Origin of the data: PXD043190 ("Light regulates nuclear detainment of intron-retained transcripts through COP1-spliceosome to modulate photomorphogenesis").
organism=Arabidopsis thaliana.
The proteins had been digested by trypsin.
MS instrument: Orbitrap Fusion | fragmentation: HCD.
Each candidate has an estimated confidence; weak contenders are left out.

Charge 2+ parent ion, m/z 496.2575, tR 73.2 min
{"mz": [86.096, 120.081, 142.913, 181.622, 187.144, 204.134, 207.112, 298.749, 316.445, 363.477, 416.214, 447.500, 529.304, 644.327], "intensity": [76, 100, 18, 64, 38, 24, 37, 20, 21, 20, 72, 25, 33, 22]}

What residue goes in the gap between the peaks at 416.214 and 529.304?
Delta = 113.090; match: leucine or isoleucine (L/I) (residue mass 113.084).

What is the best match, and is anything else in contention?
1. FSIDLPDGK (0.99)

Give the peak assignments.
204.13 y2; 416.21 y4; 529.30 y5; 644.33 y6; 207.11 a2; 86.10 imm L/I; 120.08 imm F

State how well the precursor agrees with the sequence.
With a calculated m/z of 496.2584, the error comes to -1.8 ppm.

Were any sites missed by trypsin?
No missed sites.

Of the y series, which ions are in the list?
y2, y4, y5 and y6.